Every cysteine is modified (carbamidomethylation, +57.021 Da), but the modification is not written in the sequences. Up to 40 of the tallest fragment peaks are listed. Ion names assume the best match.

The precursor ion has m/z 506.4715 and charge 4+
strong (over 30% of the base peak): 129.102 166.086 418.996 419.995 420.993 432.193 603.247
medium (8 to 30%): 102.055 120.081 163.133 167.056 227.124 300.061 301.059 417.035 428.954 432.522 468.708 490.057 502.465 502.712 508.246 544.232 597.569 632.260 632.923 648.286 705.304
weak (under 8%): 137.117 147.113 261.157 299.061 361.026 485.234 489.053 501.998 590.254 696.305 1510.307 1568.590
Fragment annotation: 147.11 = y1, 261.16 = y2, 648.29 = y5, 468.71 = y7++, 432.19 = y10+++, 705.30 = y11++, 603.25 = y15+++, 632.26 = y16+++, 485.23 = b5, 544.23 = b10++, 129.10 = y1-H2O, 102.06 = immonium E
What it could be: {"KSPGDEDDKDCKEEENK": "99%"}
PTMs: only the fixed ones; Formula: C79H127N23O37S; Theoretical neutral mass: 2021.8484 Da; Error: +4.2 ppm; Explained intensity: 31%; Bonds covered: 9 of 16; Measured neutral mass: 2021.857 Da

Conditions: Taxon: Homo sapiens. Recorded for this sample: material: FFPE prostate tissue; extract: whole cell protein extract; method: super-SILAC spike-in, SAX fractionation, Q Exactive. The peptides come from proteins digested with trypsin. Ions fragmented via HCD.